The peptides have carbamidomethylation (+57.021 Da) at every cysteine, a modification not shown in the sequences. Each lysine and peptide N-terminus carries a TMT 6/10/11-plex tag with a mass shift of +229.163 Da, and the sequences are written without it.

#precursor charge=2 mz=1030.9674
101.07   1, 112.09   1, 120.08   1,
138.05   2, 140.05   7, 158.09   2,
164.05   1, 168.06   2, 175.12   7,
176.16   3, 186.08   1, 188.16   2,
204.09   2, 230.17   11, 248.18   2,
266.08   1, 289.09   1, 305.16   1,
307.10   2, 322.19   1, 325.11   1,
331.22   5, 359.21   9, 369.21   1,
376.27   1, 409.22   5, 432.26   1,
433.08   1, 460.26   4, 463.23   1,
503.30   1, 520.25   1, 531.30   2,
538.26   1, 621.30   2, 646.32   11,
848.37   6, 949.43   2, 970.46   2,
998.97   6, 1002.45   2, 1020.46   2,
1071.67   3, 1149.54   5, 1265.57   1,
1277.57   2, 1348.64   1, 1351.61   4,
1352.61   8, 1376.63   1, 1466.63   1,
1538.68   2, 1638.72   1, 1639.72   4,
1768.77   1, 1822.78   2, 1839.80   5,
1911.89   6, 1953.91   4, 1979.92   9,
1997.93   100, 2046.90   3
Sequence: ETADSDTAEQVM(+15.99)ESFR - almost certain, 99%
Formula: C81[13C]4H134N21[15N]O35S; Precursor error: -0.2 ppm
Peak annotations:
mz,ion
101.07,immonium Q
112.09,immonium R-NH3
120.08,immonium F
158.09,y1-NH3
175.12,y1
230.17,whole tag
305.16,y2-NH3
322.19,y2
331.22,a1
359.21,b1
409.22,y3
432.26,a2
460.26,b2
503.30,a3
520.25,y4-H2O
531.30,b3
538.26,y4
621.30,y5-CH4SO
646.32,b4
949.43,b7
998.97,parent-CH4SO(2+)
1002.45,b8-H2O
1020.46,b8
1277.57,b10
1348.64,a11
1351.61,y12-CH4SO
1376.63,b11
1466.63,y13-CH4SO
1638.72,y15-CH4SO

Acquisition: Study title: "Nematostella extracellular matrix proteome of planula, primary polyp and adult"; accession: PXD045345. Species of origin: Nematostella vectensis. Recorded for this sample: material: decellularized mesoglea (extracellular matrix). Proteins were digested with trypsin. MS instrument: Q Exactive.